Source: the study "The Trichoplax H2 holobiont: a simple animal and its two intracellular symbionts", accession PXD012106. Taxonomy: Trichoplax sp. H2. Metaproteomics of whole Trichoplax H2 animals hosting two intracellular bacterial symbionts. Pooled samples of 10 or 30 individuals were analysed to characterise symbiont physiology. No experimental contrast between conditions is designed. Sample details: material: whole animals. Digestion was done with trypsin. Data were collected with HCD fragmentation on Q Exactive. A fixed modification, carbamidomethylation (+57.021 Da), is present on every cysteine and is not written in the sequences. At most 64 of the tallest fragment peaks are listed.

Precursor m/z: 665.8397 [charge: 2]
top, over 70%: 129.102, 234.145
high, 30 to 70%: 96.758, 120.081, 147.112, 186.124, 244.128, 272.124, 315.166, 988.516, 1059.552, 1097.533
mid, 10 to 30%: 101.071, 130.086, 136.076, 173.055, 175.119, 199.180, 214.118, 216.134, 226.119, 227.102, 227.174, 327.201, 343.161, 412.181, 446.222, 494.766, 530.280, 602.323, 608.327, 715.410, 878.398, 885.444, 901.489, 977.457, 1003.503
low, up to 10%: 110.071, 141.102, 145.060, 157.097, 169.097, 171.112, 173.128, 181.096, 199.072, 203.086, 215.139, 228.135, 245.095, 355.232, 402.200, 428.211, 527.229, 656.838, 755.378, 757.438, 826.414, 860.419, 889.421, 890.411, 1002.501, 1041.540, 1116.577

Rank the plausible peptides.
N(deam)GVASWLRPDSK (prob. 99%)

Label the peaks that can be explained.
{"y(1)-H2O": 129.102, "y(1)-NH3": 130.086, "a(2)": 145.060, "y(1)": 147.112, "int(GV)": 157.097, "int(VA)": 171.112, "b(2)": 173.055, "y(2)-H2O": 216.134, "int(GVA)": 228.135, "y(2)": 234.145, "a(3)": 244.128, "b(3)": 272.124, "a(4)": 315.166, "b(4)": 343.161, "b(5)-H2O": 412.181, "y(4)-H2O": 428.211, "y(4)": 446.222, "y(8)++": 494.766, "y(9)++": 530.280, "y(5)": 602.323, "y(11)++": 608.327, "prec-H2O++": 656.838, "y(6)": 715.410, "b(8)": 885.444, "y(7)": 901.489, "y(8)": 988.516, "y(9)-H2O": 1041.540, "y(9)": 1059.552, "b(10)": 1097.533}

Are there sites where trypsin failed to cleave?
Zero missed sites.

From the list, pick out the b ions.
b2, b3, b4, b8 and b10.

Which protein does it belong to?
S-adenosylmethionine synthase (TRIADDRAFT_64181, B3S5D6, Trichoplax adhaerens), residues 164 to 175.